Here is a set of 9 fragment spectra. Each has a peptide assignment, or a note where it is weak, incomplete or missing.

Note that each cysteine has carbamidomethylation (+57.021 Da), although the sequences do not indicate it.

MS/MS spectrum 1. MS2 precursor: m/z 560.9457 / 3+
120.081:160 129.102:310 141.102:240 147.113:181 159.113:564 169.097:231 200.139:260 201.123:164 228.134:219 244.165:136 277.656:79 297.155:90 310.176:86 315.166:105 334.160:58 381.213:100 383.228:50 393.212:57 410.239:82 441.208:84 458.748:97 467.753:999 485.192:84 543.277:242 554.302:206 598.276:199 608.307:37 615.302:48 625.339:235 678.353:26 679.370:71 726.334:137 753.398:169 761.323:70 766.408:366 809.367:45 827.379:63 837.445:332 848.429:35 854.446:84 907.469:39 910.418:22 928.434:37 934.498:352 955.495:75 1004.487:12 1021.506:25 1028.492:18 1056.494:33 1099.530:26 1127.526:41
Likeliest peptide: CRQGLQ[-17.0265]TTQAHLER
ID confidence: 40%
Alternative assignments: CRQ[-17.0265]GLQTTQAHLER - 35%
Too few site-determining ions to place the modification firmly.
Peak labels, taking the likeliest candidate:
120.081 160 unassigned
129.102 310 unassigned
141.102 240 unassigned
147.113 181 unassigned
159.113 564 unassigned
169.097 231 unassigned
200.139 260 unassigned
201.123 164 unassigned
228.134 219 unassigned
244.165 136 unassigned
277.656 79 y4^2+
297.155 90 unassigned
310.176 86 unassigned
315.166 105 unassigned
334.160 58 unassigned
381.213 100 unassigned
383.228 50 unassigned
393.212 57 unassigned
410.239 82 unassigned
441.208 84 unassigned
458.748 97 unassigned
467.753 999 unassigned
485.192 84 b4-NH3
543.277 242 unassigned
554.302 206 y4
598.276 199 b5-NH3
608.307 37 unassigned
615.302 48 b5
625.339 235 y5
678.353 26 unassigned
679.370 71 unassigned
726.334 137 b6
753.398 169 y6
761.323 70 unassigned
766.408 366 unassigned
809.367 45 b7-H2O
827.379 63 b7
837.445 332 unassigned
848.429 35 unassigned
854.446 84 y7
907.469 39 unassigned
910.418 22 b8-H2O
928.434 37 b8
934.498 352 unassigned
955.495 75 y8
1004.487 12 unassigned
1021.506 25 unassigned
1028.492 18 a9
1056.494 33 b9
1099.530 26 a10
1127.526 41 b10

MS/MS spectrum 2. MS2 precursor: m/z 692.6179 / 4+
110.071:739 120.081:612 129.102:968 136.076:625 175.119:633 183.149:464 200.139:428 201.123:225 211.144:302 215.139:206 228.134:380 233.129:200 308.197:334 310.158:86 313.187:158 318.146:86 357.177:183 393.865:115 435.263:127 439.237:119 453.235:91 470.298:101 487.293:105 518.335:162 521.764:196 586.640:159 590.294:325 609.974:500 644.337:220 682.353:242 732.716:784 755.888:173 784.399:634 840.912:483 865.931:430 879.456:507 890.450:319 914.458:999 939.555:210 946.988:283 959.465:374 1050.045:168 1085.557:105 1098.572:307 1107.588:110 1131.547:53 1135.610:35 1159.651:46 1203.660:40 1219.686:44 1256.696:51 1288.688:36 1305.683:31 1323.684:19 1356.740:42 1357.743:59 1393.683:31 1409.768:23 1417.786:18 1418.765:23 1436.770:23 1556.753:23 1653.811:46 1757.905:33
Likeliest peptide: NLELKDLLPYGFAIHHAGMTRVDR with an M+1 precursor
ID confidence: 90%
Alternative assignments: nothing close
Peak labels:
110.071 739 imm. H
120.081 612 imm. F
129.102 968 unassigned
136.076 625 imm. Y
175.119 633 y1
183.149 464 int LP-CO
200.139 428 a2
201.123 225 unassigned
211.144 302 int LP
215.139 206 unassigned
228.134 380 b2
233.129 200 unassigned
308.197 334 unassigned
310.158 86 unassigned
313.187 158 unassigned
318.146 86 int PYG
357.177 183 b3
393.865 115 y10^3+
435.263 127 unassigned
439.237 119 unassigned
453.235 91 y8^2+
470.298 101 int LKDL
487.293 105 int LLPY
518.335 162 unassigned
521.764 196 y9^2+
586.640 159 unassigned
590.294 325 y10^2+
609.974 500 y16^3+
644.337 220 unassigned
682.353 242 y12^2+
732.716 784 unassigned
755.888 173 y13^2+
784.399 634 y14^2+
840.912 483 unassigned
865.931 430 y15^2+
879.456 507 unassigned
890.450 319 unassigned
914.458 999 y16^2+
939.555 210 b8
946.988 283 unassigned
959.465 374 unassigned
1050.045 168 unassigned
1085.557 105 unassigned
1098.572 307 unassigned
1107.588 110 unassigned
1131.547 53 unassigned
1135.610 35 unassigned
1159.651 46 unassigned
1203.660 40 unassigned
1219.686 44 unassigned
1256.696 51 b11
1288.688 36 unassigned
1305.683 31 unassigned
1323.684 19 unassigned
1356.740 42 unassigned
1357.743 59 unassigned
1393.683 31 unassigned
1409.768 23 unassigned
1417.786 18 unassigned
1418.765 23 unassigned
1436.770 23 unassigned
1556.753 23 unassigned
1653.811 46 unassigned
1757.905 33 unassigned

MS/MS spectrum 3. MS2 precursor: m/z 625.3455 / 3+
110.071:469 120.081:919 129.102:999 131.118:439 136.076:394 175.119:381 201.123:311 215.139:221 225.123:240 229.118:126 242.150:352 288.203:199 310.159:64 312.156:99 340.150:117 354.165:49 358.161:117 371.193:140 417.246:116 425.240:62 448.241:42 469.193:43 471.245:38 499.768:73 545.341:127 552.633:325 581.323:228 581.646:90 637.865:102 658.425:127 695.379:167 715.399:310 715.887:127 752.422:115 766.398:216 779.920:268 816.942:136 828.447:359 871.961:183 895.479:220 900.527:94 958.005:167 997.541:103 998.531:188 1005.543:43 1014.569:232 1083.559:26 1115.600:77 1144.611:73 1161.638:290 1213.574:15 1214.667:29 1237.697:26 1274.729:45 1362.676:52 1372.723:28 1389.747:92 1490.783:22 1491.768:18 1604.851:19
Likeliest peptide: LQEIDIFNNQLKELR with an M+1 precursor
ID confidence: 99%
Alternative assignments: nothing close
Peak labels:
110.071 469 unassigned
120.081 919 imm. F
129.102 999 unassigned
131.118 439 unassigned
136.076 394 unassigned
175.119 381 y1
201.123 311 unassigned
215.139 221 unassigned
225.123 240 b2-NH3
229.118 126 unassigned
242.150 352 b2
288.203 199 y2
310.159 64 unassigned
312.156 99 unassigned
340.150 117 int EID-H2O
354.165 49 b3-NH3
358.161 117 int EID
371.193 140 b3
417.246 116 y3
425.240 62 unassigned
448.241 42 unassigned
469.193 43 unassigned
471.245 38 int EIDI
499.768 73 unassigned
545.341 127 y4
552.633 325 unassigned
581.323 228 y9^2+
581.646 90 unassigned
637.865 102 y10^2+
658.425 127 y5
695.379 167 y11^2+
715.399 310 unassigned
715.887 127 unassigned
752.422 115 unassigned
766.398 216 unassigned
779.920 268 unassigned
816.942 136 unassigned
828.447 359 unassigned
871.961 183 y14-NH3^2+
895.479 220 unassigned
900.527 94 y7
958.005 167 unassigned
997.541 103 y8-NH3
998.531 188 unassigned
1005.543 43 unassigned
1014.569 232 y8
1083.559 26 unassigned
1115.600 77 unassigned
1144.611 73 y9-NH3
1161.638 290 y9
1213.574 15 unassigned
1214.667 29 unassigned
1237.697 26 unassigned
1274.729 45 y10
1362.676 52 unassigned
1372.723 28 y11-NH3
1389.747 92 y11
1490.783 22 unassigned
1491.768 18 unassigned
1604.851 19 unassigned

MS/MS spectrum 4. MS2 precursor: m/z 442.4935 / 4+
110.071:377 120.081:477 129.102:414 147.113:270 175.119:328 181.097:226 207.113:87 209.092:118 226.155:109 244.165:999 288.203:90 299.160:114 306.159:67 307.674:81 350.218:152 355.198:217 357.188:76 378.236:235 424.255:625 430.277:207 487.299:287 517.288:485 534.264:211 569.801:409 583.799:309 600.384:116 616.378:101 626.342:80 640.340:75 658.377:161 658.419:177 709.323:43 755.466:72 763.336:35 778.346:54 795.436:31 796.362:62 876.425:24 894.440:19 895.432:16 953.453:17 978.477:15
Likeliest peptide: AREQEAREPVLAQLR with an M+1 precursor
ID confidence: 75%
Alternative assignments: nothing close
Peak labels:
110.071 377 unassigned
120.081 477 unassigned
129.102 414 unassigned
147.113 270 unassigned
175.119 328 y1
181.097 226 unassigned
207.113 87 unassigned
209.092 118 unassigned
226.155 109 unassigned
244.165 999 unassigned
288.203 90 y2
299.160 114 unassigned
306.159 67 unassigned
307.674 81 unassigned
350.218 152 unassigned
355.198 217 unassigned
357.188 76 b3
378.236 235 unassigned
424.255 625 unassigned
430.277 207 unassigned
487.299 287 y4
517.288 485 unassigned
534.264 211 b9^2+
569.801 409 unassigned
583.799 309 b10^2+
600.384 116 y5
616.378 101 unassigned
626.342 80 unassigned
640.340 75 b11^2+
658.377 161 unassigned
658.419 177 unassigned
709.323 43 unassigned
755.466 72 unassigned
763.336 35 unassigned
778.346 54 unassigned
795.436 31 unassigned
796.362 62 unassigned
876.425 24 unassigned
894.440 19 unassigned
895.432 16 unassigned
953.453 17 unassigned
978.477 15 unassigned

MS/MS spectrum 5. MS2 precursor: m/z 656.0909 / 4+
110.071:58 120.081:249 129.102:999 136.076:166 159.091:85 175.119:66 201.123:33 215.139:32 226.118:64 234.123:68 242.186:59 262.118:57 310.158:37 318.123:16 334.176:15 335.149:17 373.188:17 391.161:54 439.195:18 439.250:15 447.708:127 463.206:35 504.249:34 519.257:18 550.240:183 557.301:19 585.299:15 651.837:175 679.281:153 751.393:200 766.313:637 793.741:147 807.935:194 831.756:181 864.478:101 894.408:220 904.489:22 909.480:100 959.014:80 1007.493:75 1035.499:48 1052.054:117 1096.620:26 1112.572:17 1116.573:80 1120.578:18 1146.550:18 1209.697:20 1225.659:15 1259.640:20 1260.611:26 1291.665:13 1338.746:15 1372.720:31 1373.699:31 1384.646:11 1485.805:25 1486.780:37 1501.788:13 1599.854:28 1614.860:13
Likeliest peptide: unassigned

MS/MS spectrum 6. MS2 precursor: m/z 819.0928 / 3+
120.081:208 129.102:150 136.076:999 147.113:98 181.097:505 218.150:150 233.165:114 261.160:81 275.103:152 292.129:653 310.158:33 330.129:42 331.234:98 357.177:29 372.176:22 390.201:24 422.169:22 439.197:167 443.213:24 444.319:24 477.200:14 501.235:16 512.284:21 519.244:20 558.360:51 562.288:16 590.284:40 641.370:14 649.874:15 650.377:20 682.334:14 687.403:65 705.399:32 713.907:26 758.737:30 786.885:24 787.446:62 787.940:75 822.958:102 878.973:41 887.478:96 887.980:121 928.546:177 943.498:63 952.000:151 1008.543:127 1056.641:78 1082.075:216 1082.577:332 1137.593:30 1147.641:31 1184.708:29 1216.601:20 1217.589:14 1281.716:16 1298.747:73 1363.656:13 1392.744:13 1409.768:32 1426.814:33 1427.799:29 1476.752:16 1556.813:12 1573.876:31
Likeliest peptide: YQFLEEAFQNQKGAIENLLAK with an M+1 precursor
ID confidence: 99%
Alternative assignments: nothing close
Peak labels:
120.081 208 imm. F
129.102 150 y1-H2O
136.076 999 imm. Y
147.113 98 y1
181.097 505 unassigned
218.150 150 y2
233.165 114 int FL-CO
261.160 81 int FL
275.103 152 b2-NH3
292.129 653 b2
310.158 33 unassigned
330.129 42 int EEA
331.234 98 y3
357.177 29 int IEN
372.176 22 int LEE
390.201 24 int FLE
422.169 22 b3-NH3
439.197 167 b3
443.213 24 int LEEA
444.319 24 y4
477.200 14 int EEAF
501.235 16 unassigned
512.284 21 unassigned
519.244 20 int FLEE
558.360 51 y5
562.288 16 unassigned
590.284 40 unassigned
641.370 14 unassigned
649.874 15 y12^2+
650.377 20 y12^2+ M+1
682.334 14 unassigned
687.403 65 y6
705.399 32 unassigned
713.907 26 y13^2+
758.737 30 unassigned
786.885 24 unassigned
787.446 62 y14^2+
787.940 75 unassigned
822.958 102 y15^2+
878.973 41 y16-NH3^2+
887.478 96 y16^2+
887.980 121 y16^2+ M+1
928.546 177 y9
943.498 63 unassigned
952.000 151 y17^2+
1008.543 127 y18^2+
1056.641 78 y10
1082.075 216 y19^2+
1082.577 332 y19^2+ M+1
1137.593 30 y20-NH3^2+
1147.641 31 unassigned
1184.708 29 y11
1216.601 20 unassigned
1217.589 14 unassigned
1281.716 16 y12-NH3
1298.747 73 y12
1363.656 13 unassigned
1392.744 13 unassigned
1409.768 32 y13-NH3
1426.814 33 y13
1427.799 29 unassigned
1476.752 16 unassigned
1556.813 12 unassigned
1573.876 31 y14

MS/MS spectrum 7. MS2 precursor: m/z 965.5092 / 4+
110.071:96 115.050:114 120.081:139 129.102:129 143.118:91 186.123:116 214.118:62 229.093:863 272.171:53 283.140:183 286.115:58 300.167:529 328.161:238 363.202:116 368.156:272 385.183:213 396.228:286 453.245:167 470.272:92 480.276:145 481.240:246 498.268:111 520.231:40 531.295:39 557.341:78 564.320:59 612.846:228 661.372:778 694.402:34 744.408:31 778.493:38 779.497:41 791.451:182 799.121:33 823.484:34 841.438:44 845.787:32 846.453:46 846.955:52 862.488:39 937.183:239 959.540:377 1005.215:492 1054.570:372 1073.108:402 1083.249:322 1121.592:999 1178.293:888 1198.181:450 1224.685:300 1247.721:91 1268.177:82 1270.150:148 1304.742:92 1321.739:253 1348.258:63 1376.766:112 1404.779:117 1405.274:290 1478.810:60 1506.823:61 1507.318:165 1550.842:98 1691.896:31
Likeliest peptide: GGNVGINSFGFGGSNVHIILRPN[+0.9840]TQPPPAPAPHATLPR
ID confidence: 85%
Alternative assignments: GGNVGINSFGFGGSNVHIILRPNTQ[+0.9840]PPPAPAPHATLPR - 5%
Too few site-determining ions to place the modification firmly.
Peak labels, taking the likeliest candidate:
110.071 96 imm. H
115.050 114 b2
120.081 139 imm. F
129.102 129 unassigned
143.118 91 unassigned
186.123 116 int NV-CO
214.118 62 int NV
229.093 863 b3
272.171 53 y2
283.140 183 unassigned
286.115 58 unassigned
300.167 529 a4
328.161 238 b4
363.202 116 int PPPA
368.156 272 b5-NH3
385.183 213 b5
396.228 286 y7^2+
453.245 167 unassigned
470.272 92 a6
480.276 145 y9^2+
481.240 246 b6-NH3
498.268 111 b6
520.231 40 unassigned
531.295 39 int PPPAPA
557.341 78 y5
564.320 59 y11^2+
612.846 228 y12^2+
661.372 778 y13^2+
694.402 34 y6
744.408 31 unassigned
778.493 38 unassigned
779.497 41 unassigned
791.451 182 y7
799.121 33 y22^3+
823.484 34 unassigned
841.438 44 unassigned
845.787 32 unassigned
846.453 46 unassigned
846.955 52 unassigned
862.488 39 y8
937.183 239 y27^3+
959.540 377 y9
1005.215 492 y29^3+
1054.570 372 unassigned
1073.108 402 y20^2+
1083.249 322 y31^3+
1121.592 999 unassigned
1178.293 888 unassigned
1198.181 450 y22^2+
1224.685 300 y12
1247.721 91 y23^2+
1268.177 82 unassigned
1270.150 148 unassigned
1304.742 92 y24^2+
1321.739 253 y13
1348.258 63 y25^2+
1376.766 112 y26^2+
1404.779 117 unassigned
1405.274 290 y27^2+
1478.810 60 y28^2+
1506.823 61 unassigned
1507.318 165 y29^2+
1550.842 98 y15
1691.896 31 unassigned

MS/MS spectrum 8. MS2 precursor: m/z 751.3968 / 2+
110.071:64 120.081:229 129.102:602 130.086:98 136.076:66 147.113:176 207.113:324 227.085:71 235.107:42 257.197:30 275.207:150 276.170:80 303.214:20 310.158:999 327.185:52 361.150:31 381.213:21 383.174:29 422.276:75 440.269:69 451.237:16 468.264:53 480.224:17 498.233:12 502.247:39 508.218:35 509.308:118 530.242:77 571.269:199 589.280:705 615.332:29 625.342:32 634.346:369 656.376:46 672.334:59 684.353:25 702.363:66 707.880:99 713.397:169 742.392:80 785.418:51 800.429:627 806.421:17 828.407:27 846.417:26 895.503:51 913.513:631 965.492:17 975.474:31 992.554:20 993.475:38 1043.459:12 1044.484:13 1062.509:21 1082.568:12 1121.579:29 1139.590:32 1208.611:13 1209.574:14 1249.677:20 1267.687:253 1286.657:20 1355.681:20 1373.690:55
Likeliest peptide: SFK[+226.0776]LSGFSFKK
ID confidence: 90%
Alternative assignments: nothing close
Peak labels:
110.071 64 unassigned
120.081 229 imm. F
129.102 602 y1-H2O
130.086 98 y1-NH3
136.076 66 unassigned
147.113 176 y1
207.113 324 a2
227.085 71 unassigned
235.107 42 b2
257.197 30 y2-H2O
275.207 150 y2
276.170 80 int FK
303.214 20 unassigned
310.158 999 unassigned
327.185 52 unassigned
361.150 31 unassigned
381.213 21 unassigned
383.174 29 unassigned
422.276 75 y3
440.269 69 int K[+226.0776]L-CO
451.237 16 unassigned
468.264 53 int K[+226.0776]L
480.224 17 unassigned
498.233 12 unassigned
502.247 39 int FK[+226.0776]
508.218 35 unassigned
509.308 118 y4
530.242 77 unassigned
571.269 199 b3-H2O
589.280 705 b3
615.332 29 int FK[+226.0776]L
625.342 32 y9-H2O^2+
634.346 369 y9^2+
656.376 46 y5
672.334 59 unassigned
684.353 25 b4-H2O
702.363 66 b4
707.880 99 y10^2+
713.397 169 y6
742.392 80 p-H2O^2+
785.418 51 unassigned
800.429 627 y7
806.421 17 unassigned
828.407 27 b6-H2O
846.417 26 b6
895.503 51 y8-H2O
913.513 631 y8
965.492 17 unassigned
975.474 31 b7-H2O
992.554 20 unassigned
993.475 38 unassigned
1043.459 12 unassigned
1044.484 13 unassigned
1062.509 21 b8-H2O
1082.568 12 unassigned
1121.579 29 unassigned
1139.590 32 unassigned
1208.611 13 unassigned
1209.574 14 b9-H2O
1249.677 20 y9-H2O
1267.687 253 y9
1286.657 20 unassigned
1355.681 20 b10
1373.690 55 unassigned

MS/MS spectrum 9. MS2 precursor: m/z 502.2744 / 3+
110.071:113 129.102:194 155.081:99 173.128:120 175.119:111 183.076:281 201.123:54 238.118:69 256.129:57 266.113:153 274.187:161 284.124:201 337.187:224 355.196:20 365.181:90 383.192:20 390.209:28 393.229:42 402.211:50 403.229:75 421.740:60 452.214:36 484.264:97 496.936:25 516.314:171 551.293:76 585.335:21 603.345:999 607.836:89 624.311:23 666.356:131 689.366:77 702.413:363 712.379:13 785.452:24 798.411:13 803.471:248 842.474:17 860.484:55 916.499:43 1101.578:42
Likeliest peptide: unidentified

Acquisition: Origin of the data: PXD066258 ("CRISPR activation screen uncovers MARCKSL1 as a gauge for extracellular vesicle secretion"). Biological source: Homo sapiens. TurboID streptavidin pull-down gel bands; reduction, alkylation, in-gel trypsin digestion. Protease: trypsin. Fragment ions were generated by HCD.